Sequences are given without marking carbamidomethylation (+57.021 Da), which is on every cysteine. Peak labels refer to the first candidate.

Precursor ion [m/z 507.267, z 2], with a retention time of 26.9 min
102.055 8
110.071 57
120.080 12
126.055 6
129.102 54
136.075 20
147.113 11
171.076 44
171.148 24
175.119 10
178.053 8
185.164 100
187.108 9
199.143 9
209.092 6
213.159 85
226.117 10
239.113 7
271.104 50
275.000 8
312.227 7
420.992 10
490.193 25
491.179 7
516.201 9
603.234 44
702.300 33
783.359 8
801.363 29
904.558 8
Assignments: 110.07: H immonium | 171.15: internal VV-CO | 185.16: a(2) | 187.11: internal VS | 199.14: internal VV | 213.16: b(2) | 239.11: internal TH | 271.10: y(2) | 312.23: b(3) | 516.20: y(5) | 603.23: y(6) | 702.30: y(7) | 783.36: y(8)-H2O | 801.36: y(8)
Candidates, best first:
- IVVVSSGTHD [very high, 99%]
Modified residues: none; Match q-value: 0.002; Neutral mass: 1012.519 Da; Cleavage: one end was not made by the enzyme

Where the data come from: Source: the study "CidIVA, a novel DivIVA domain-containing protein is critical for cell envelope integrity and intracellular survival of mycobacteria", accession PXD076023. The study examines the function of DivIVA-domain proteins of Mycobacterium smegmatis, here the interaction partners of Msm5083 in lipid biogenesis. Anti-FLAG immunoprecipitates from a strain expressing 3XFLAG-tagged Msm5083 and from a control strain carrying the empty 3XFLAG vector, both grown 12 h, were compared in four biological replicates each. Sample details: organism: Mycobacterium smegmatis; material: cell lysate immunoprecipitate; treatment: anti-FLAG pull-down; time: 12 h growth. The digesting enzyme was trypsin. Tandem mass spectra were obtained on orbitrap by means of HCD fragmentation.